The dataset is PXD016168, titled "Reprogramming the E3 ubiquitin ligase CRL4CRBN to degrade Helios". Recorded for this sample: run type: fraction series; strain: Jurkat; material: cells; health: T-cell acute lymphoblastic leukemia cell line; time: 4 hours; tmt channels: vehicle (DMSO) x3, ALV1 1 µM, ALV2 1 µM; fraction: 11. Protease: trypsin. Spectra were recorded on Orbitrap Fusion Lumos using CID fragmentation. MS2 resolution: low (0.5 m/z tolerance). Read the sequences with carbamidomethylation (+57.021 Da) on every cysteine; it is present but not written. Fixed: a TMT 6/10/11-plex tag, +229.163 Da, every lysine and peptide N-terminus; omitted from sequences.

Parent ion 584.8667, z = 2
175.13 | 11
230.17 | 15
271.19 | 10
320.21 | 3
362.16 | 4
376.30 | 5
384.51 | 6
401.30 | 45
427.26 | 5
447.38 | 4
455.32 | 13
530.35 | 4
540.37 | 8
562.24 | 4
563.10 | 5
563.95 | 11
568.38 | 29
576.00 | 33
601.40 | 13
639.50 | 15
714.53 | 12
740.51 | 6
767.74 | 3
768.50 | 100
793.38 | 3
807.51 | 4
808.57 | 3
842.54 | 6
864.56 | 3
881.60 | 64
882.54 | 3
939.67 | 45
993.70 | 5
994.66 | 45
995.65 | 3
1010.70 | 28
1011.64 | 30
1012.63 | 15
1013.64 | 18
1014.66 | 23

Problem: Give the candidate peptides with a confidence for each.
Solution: PQIAEIIR 99%

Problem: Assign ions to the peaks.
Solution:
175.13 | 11 y1
230.17 | 15 none
271.19 | 10 y2-NH3
320.21 | 3 none
362.16 | 4 none
376.30 | 5 none
384.51 | 6 none
401.30 | 45 y3
427.26 | 5 a2
447.38 | 4 none
455.32 | 13 b2
530.35 | 4 y4
540.37 | 8 a3
562.24 | 4 none
563.10 | 5 none
563.95 | 11 none
568.38 | 29 b3
576.00 | 33 precursor-H2O(2+)
601.40 | 13 y5
639.50 | 15 b4
714.53 | 12 y6
740.51 | 6 a5
767.74 | 3 none
768.50 | 100 b5
793.38 | 3 none
807.51 | 4 none
808.57 | 3 none
842.54 | 6 y7
864.56 | 3 b6-NH3
881.60 | 64 b6
882.54 | 3 b6 13C
939.67 | 45 none
993.70 | 5 none
994.66 | 45 b7
995.65 | 3 b7 13C
1010.70 | 28 none
1011.64 | 30 none
1012.63 | 15 none
1013.64 | 18 none
1014.66 | 23 none

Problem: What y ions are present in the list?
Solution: y1, y3, y4, y5, y6 and y7.

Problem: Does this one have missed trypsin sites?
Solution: Count: 0.